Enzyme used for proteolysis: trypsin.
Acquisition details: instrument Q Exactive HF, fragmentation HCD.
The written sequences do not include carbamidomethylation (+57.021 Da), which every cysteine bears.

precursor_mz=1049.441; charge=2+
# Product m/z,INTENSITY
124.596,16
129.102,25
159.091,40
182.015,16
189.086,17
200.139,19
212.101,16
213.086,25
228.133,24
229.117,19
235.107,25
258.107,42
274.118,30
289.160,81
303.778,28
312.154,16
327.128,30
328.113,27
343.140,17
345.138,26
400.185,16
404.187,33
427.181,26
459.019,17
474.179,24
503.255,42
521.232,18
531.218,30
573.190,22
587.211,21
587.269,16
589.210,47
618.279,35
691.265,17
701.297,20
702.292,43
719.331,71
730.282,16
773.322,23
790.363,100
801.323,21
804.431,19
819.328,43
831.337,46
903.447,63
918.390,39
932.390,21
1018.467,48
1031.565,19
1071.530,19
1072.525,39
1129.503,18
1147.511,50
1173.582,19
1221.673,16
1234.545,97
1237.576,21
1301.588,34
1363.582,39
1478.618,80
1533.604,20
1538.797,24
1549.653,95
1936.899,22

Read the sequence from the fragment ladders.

Neutral precursor mass: 2096.867 Da, from m/z 1049.441 at charge 2+.

y series read C-terminus first; origin at water plus a proton (19.018):
y2 289.160: +270.142 = a gap that may be N + R (this step gives no order)
y3 404.187: +115.027 = D
y4 503.255: +99.068 = V
y5 618.279: +115.024 = D
y6 719.331: +101.052 = T
y7 790.363: +71.032 = A
y8 903.447: +113.084 = L/I
y9 1018.467: +115.020 = D
y10 1147.511: +129.044 = E
y11 1234.545: +87.034 = S
y12 1363.582: +129.037 = E
y13 1478.618: +115.036 = D
y14 1549.653: +71.035 = A
What is left from the last y ion to MH+: 548.22 = a stretch of undetermined residues

Together the steps give {548.22}ADESEDLATDVD{270.142}, with each open stretch written as its mass. Read L as L or I.

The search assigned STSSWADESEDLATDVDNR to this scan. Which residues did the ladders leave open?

- STSSW: calculated 548.223, observed 548.22
- NR: calculated 270.144, observed 270.142
Whole peptide: calculated 2096.877 Da, measured 2096.867.

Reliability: 99%
Annotation:
| m/z | ion |
|---|---|
| 159.091 | imm. W |
| 189.086 | b2 |
| 229.117 | int. DL |
| 258.107 | b3-H2O |
| 274.118 | int. SW |
| 289.160 | y2 |
| 345.138 | b4-H2O |
| 404.187 | y3 |
| 503.255 | y4 |
| 531.218 | b5-H2O |
| 618.279 | y5 |
| 702.292 | y6-NH3 |
| 719.331 | y6 |
| 790.363 | y7 |
| 903.447 | y8 |
| 1018.467 | y9 |
| 1129.503 | y10-H2O |
| 1147.511 | y10 |
| 1234.545 | y11 |
| 1363.582 | y12 |
| 1478.618 | y13 |
| 1549.653 | y14 |